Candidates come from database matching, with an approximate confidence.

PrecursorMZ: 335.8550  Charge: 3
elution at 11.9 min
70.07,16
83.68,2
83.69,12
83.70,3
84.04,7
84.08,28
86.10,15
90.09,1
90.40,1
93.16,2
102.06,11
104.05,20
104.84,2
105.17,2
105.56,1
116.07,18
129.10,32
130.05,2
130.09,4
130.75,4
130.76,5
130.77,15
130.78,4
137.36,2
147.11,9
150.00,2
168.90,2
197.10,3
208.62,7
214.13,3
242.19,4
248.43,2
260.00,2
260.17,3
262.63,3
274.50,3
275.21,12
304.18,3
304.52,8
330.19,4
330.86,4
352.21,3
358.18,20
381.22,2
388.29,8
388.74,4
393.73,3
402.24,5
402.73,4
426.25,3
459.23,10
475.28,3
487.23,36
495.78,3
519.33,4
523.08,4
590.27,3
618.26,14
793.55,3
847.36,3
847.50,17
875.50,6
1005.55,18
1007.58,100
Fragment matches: 147.11 = y1 +K, 275.21 = y2 +K, 388.29 = y3 +I, 519.33 = y4 +M, 260.17 = y4++, 214.13 = b2 +GR, 358.18 = b4 +SG, 487.23 = b5 +E, 618.26 = b6 +M, 129.10 = y1-H2O, 130.09 = y1-NH3, 197.10 = b2-NH3, 330.19 = a4, 459.23 = a5, 1005.55 = precursor, 84.04 = imm(E-H2O), 84.08 = imm(K-NH3), 86.10 = imm(L/I), 102.06 = imm(E), 104.05 = imm(M)
Leading candidate: GRSGEMIKK 0.99
Modified residues: none
Formula: C41H76N14O13S
Calculated monoisotopic mass: 1004.5437 Da
Precursor mass error: -0.5 ppm
Intensity explained: 46%
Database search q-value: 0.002
Organism: Homo sapiens

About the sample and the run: The analysed material came from Homo sapiens. Survey of the MHC class I immunopeptidome of primary high-grade serous ovarian cancer tumors to find tumor-specific antigens, including those from non-exonic and aberrantly expressed sequences. Each tumor was analysed separately, with some tumors injected twice; there are no treatment or control groups. Experimental condition: material: ovarian tumor tissue; clinical group: high-grade serous ovarian carcinoma; extract: MHC class I immunoprecipitated peptides (W6/32). The analysis was done without digesting the sample with a protease. Acquisition was done on Q Exactive HF.